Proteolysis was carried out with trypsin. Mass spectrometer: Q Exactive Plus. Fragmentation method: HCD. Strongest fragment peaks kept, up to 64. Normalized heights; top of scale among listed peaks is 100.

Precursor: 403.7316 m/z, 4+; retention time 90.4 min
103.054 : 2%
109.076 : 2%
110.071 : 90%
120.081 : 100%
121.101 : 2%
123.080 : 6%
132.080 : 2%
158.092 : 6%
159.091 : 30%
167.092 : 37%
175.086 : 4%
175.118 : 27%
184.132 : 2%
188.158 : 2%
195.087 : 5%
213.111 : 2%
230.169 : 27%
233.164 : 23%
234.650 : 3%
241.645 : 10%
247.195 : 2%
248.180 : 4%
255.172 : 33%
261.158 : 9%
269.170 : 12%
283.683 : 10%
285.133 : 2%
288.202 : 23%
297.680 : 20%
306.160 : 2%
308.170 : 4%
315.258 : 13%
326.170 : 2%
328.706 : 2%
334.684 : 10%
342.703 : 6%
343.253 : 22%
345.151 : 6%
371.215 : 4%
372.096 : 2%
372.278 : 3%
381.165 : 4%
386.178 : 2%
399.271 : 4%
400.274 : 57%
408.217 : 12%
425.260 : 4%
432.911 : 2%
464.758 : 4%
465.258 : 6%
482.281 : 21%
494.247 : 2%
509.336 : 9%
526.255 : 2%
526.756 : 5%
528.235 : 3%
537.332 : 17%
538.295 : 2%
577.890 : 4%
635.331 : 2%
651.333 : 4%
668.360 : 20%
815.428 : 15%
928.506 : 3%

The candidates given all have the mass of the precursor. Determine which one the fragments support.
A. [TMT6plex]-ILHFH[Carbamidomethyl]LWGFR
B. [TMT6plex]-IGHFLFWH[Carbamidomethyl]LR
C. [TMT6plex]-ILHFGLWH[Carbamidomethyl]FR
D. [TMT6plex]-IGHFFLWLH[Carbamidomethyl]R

Option: B; peptide: [TMT6plex]-IGHFLFWH[Carbamidomethyl]LR. Matched b and y ions by option: 3 for A, 17 for B, 5 for C and 15 for D.

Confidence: highly likely, 90%
Fragment assignments: 110.071 = immonium H, 120.081 = immonium F, 158.092 = y1-NH3+, 159.091 = immonium W, 167.092 = internal-GH-CO, 175.118 = y1+, 195.087 = internal-GH, 230.169 = cleaved tag, 233.164 = internal-FL-CO, 241.645 = y3++, 261.158 = internal-FL, 269.170 = b3++, 285.133 = internal-HF, 288.202 = y2+, 308.170 = internal-H[Carbamidomethyl]L, 315.258 = a1+, 326.170 = y4-NH3++, 334.684 = y4++, 342.703 = b4++, 343.253 = b1+, 372.278 = a2+, 381.165 = internal-WH[Carbamidomethyl], 400.274 = b2+, 408.217 = y5++, 464.758 = y6++, 465.258 = y3-NH3+, 482.281 = y3+, 494.247 = internal-WH[Carbamidomethyl]L, 509.336 = a3+, 528.235 = internal-FWH[Carbamidomethyl], 537.332 = b3+, 538.295 = y7++, 635.331 = y9++, 651.333 = y4-NH3+, 668.360 = y4+, 815.428 = y5+, 928.506 = y6+